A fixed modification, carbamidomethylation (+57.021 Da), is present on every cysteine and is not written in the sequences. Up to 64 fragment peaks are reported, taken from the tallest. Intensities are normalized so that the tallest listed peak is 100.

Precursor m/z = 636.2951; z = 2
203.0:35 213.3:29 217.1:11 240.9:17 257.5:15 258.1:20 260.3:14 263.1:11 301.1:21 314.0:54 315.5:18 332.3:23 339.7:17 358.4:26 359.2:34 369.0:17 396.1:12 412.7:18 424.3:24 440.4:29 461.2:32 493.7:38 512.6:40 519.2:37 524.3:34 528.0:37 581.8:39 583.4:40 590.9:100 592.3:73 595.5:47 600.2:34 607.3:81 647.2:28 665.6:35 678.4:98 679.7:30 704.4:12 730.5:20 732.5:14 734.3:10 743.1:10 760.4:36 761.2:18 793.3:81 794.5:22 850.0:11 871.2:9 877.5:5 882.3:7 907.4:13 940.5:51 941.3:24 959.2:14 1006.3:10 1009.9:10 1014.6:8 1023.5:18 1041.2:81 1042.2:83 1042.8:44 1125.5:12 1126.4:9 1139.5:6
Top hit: TETFDAIEM[+15.9949]AK
Estimated confidence: 0.99
Next best: none
Modifications: oxidation on M9
Molecular formula: C54H86N12O21S
Error: +0.4 ppm
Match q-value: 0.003
Protein match: Enolase (eno, P37869)
Precursor neutral mass: 1270.576 Da
Termini: one end was not made by the enzyme
Residues the ladder does not order: T1-T3, I7-E8, M9-A10
Assignments:
203.0 35 a2
213.3 29 ?
217.1 11 ?
240.9 17 ?
257.5 15 ?
258.1 20 ?
260.3 14 ?
263.1 11 ?
301.1 21 ?
314.0 54 ?
315.5 18 ?
332.3 23 b3
339.7 17 y6 2+
358.4 26 ?
359.2 34 ?
369.0 17 ?
396.1 12 ?
412.7 18 ?
424.3 24 ?
440.4 29 ?
461.2 32 b4-H2O
493.7 38 ?
512.6 40 ?
519.2 37 ?
524.3 34 ?
528.0 37 ?
581.8 39 ?
583.4 40 ?
590.9 100 ?
592.3 73 ?
595.5 47 ?
600.2 34 ?
607.3 81 y5
647.2 28 b6-H2O
665.6 35 ?
678.4 98 y6
679.7 30 ?
704.4 12 ?
730.5 20 ?
732.5 14 ?
734.3 10 ?
743.1 10 ?
760.4 36 b7-H2O
761.2 18 b7-H2O 13C
793.3 81 y7
794.5 22 ?
850.0 11 ?
871.2 9 ?
877.5 5 ?
882.3 7 ?
907.4 13 b8
940.5 51 y8
941.3 24 ?
959.2 14 ?
1006.3 10 ?
1009.9 10 ?
1014.6 8 ?
1023.5 18 y9-H2O
1041.2 81 ?
1042.2 83 ?
1042.8 44 ?
1125.5 12 b10
1126.4 9 b10 13C
1139.5 6 ?

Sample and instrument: Taxon: Bacillus subtilis subsp. subtilis str. 168. The study looks for new ribosome rescue factors in Bacillus subtilis and identifies YlmH as a ribosome-associated quality control factor. Proteomics of anti-FLAG pull-downs (YlmH-FLAG, other tagged proteins and an untagged control) confirmed that YlmH co-purifies with 50S ribosomal subunit proteins. Sample conditions: strain: 168; material: cells; medium: LB; extract: anti-FLAG affinity pull-down, in-gel tryptic digest. The proteins had been digested by trypsin. Spectra from Q Exactive Plus. The fragment scans are low resolution (about ±0.5 m/z).